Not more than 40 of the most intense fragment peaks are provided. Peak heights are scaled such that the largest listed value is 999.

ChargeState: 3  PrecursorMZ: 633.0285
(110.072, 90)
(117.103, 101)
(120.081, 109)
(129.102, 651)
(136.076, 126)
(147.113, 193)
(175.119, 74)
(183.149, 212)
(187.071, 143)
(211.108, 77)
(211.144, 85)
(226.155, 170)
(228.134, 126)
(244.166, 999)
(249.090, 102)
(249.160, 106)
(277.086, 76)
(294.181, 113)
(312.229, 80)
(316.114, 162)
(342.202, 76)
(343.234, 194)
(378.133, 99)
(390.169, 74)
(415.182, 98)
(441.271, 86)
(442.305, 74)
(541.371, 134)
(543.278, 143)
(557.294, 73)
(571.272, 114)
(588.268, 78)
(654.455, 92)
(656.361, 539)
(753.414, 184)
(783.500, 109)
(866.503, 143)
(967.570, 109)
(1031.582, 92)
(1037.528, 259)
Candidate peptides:
1. IKGEEVPITM[+15.9949]EIVVVPK | 99%
Chemical formula: C86H149N19O26S | Intensity explained: 76% | Order not shown by the fragments: I1-E5, T9-M10
What each peak is: y2 at 244.17, y1-H2O at 129.10, b6 at 656.36, internal PI-CO at 183.15, y3 at 343.23, y1 at 147.11, b7 at 753.41, y2-H2O at 226.16, internal GEE at 316.11, internal GE at 187.07, b8 at 866.50, y5 at 541.37, y7 at 783.50, internal TM[+15.9949] at 249.09, internal TM[+15.9949]E at 378.13, internal GEEV at 415.18, y6 at 654.46, y9 at 1031.58, internal EIVV at 441.27, internal PI at 211.14, internal IVV at 312.23, internal PITM[+15.9949]E at 588.27, internal EIV at 342.20, internal M[+15.9949]E at 277.09, y4 at 442.31, internal M[+15.9949]EI at 390.17, b5 at 557.29

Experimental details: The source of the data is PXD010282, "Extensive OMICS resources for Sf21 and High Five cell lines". Species in the dataset: Spodoptera frugiperda and Trichoplusia ni. The sample: strain: Sf21; material: cells; extract: tryptic peptides, high pH reversed-phase prefractionated; method: MaxQuant Andromeda peak list, HCD FTMS. Proteolysis: trypsin. Processing: isotope clusters collapsed and converted to charge 1; other peaks left as measured.